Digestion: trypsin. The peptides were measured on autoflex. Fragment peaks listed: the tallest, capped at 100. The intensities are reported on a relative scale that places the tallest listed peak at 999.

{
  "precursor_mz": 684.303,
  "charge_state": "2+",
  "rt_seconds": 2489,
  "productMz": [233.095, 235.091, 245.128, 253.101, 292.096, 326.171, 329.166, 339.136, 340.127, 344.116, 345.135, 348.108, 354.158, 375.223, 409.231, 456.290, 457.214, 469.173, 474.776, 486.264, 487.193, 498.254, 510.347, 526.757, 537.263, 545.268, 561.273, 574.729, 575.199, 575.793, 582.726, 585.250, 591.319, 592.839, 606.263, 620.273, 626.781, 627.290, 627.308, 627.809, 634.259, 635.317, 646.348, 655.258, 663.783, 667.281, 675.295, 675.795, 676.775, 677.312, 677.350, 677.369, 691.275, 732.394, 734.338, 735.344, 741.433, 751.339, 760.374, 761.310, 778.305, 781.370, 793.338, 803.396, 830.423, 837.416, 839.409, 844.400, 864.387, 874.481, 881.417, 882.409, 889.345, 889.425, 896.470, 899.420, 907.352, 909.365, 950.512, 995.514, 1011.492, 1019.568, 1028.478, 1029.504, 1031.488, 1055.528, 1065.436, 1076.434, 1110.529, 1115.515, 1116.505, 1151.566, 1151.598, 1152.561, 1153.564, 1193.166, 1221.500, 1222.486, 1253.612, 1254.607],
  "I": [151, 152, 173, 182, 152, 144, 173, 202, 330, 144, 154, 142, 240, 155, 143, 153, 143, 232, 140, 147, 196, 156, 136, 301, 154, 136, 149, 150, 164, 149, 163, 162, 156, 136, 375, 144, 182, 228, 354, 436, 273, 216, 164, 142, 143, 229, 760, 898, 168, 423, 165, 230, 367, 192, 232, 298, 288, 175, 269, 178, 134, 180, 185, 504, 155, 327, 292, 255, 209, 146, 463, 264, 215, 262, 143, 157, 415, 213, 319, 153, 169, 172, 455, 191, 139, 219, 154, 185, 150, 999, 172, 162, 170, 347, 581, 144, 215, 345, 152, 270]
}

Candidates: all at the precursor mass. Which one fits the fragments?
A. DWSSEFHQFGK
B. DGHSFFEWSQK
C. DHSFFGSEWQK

Answer C: DHSFFGSEWQK.

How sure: 99%
Fragment matches: 1115.52 [y9], 675.80 [p-NH3++], 675.30 [p-H2O++], 881.42 [y7], 1028.48 [y8], 677.31 [y5], 907.35 [b8], 606.26 [a5], 691.28 [b6], 340.13 [b3], 634.26 [b5], 469.17 [b4-H2O], 734.34 [y6], 889.35 [b8-H2O], 1221.50 [b10], 864.39 [y7-NH3], 487.19 [b4], 626.78 [y10++], 778.31 [b7]